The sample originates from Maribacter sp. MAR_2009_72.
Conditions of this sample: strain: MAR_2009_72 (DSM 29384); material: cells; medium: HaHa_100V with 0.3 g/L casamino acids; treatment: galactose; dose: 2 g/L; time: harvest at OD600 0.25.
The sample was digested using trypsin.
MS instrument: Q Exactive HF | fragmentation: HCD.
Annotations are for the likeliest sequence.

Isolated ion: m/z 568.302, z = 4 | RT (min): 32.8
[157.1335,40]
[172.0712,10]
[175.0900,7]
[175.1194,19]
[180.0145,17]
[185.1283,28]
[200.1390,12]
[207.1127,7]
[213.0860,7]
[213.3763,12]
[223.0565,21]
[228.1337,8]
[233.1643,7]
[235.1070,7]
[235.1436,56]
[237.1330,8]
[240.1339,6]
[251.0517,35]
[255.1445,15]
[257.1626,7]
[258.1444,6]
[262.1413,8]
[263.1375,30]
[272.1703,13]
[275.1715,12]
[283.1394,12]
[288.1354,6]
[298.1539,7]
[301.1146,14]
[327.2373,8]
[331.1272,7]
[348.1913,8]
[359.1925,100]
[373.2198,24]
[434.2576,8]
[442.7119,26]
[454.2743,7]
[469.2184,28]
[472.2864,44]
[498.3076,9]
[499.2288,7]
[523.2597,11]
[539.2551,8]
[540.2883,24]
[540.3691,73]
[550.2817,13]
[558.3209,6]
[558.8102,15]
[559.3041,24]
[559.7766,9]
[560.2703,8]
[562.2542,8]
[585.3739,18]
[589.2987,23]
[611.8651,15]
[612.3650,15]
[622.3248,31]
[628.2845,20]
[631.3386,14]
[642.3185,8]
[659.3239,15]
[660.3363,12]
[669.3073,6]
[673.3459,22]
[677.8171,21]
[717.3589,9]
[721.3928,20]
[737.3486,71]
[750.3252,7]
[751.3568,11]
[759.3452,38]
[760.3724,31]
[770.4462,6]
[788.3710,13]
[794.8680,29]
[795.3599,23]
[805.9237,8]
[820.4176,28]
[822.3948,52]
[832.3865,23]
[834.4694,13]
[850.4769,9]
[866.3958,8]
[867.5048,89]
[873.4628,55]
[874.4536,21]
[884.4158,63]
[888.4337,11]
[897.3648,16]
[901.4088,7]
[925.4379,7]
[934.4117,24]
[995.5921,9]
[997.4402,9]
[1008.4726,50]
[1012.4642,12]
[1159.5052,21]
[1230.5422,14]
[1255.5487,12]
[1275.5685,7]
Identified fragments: 175.1194 y1 +R, 272.1703 y2 +P, 373.2198 y3 +T, 472.2864 y4 +V, 585.3739 y5 +I, 770.4462 y7 +GQ, 867.5048 y8 +P, 434.2576 y8++, 995.5921 y9 +K, 498.3076 y9++, 611.8651 y11++ +NL, 805.9237 y15++, 327.2373 b3 +KVV, 589.2987 b5 +M[+15.9949]D, 660.3363 b6 +A, 717.3589 b7 +G, 832.3865 b8 +D, 1275.5685 b12, 255.1445 y2-NH3, 454.2743 y4-H2O, 228.1337 y4-NH3++, 850.4769 y8-NH3, 642.3185 b6-H2O, 901.4088 b9-H2O, 283.1394 internal PGQ, 612.3650 y11++ isotope
Candidate peptides:
1. KVVM[+15.9949]DAGDSENLKPGQIVTPR - 99%
Modifications: oxidation on M4
Chemical formula: C96H164N28O33S
Monoisotopic mass: 2269.1736 Da
Matched intensity: 22%
Backbone bonds with an ion: 14 of 20
Observed mass: 2269.179 Da
Stretches of unproven order: K1-V3, M4-D5, S9-E10, N11-L12, G15-Q16